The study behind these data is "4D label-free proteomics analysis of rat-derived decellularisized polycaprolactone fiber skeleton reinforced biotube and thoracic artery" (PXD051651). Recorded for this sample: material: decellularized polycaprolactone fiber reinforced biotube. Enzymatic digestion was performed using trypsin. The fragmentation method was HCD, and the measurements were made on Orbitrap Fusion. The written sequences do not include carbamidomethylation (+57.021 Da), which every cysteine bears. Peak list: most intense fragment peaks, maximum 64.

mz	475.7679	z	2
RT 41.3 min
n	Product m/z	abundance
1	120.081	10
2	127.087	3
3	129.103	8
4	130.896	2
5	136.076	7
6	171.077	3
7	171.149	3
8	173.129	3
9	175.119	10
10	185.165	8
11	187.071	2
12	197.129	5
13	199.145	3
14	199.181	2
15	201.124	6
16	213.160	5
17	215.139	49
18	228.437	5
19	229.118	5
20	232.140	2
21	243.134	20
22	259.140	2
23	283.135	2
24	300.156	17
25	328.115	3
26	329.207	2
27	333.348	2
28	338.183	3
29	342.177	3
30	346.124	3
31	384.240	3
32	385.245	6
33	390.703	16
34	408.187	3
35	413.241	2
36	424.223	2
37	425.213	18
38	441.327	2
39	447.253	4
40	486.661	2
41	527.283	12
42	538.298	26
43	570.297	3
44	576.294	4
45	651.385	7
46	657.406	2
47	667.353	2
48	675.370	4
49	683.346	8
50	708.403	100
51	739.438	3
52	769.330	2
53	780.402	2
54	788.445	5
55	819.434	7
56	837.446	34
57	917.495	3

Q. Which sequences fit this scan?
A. LEGLISYR
Assignment confidence: confident

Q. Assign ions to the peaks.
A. 708.403 y6, 215.139 a2, 837.446 y7, 538.298 y4, 243.134 b2, 425.213 y3, 300.156 b3, 175.119 y1, 651.385 y5, 819.434 y7-H2O, 136.076 immonium Y, 201.124 internal IS, 385.245 a4, 173.129 internal IS-CO, 408.187 y3-NH3, 338.183 y2, 413.241 b4, 187.071 internal EG

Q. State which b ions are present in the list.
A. b2, b3 and b4.

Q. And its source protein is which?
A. Zinc transporter (Slc30a5, A6I5B5), residues 665 to 672.

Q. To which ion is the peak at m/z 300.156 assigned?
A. Assignment for m/z 300.156: b3, i.e. the first 3 residues (LEG), charge 1+.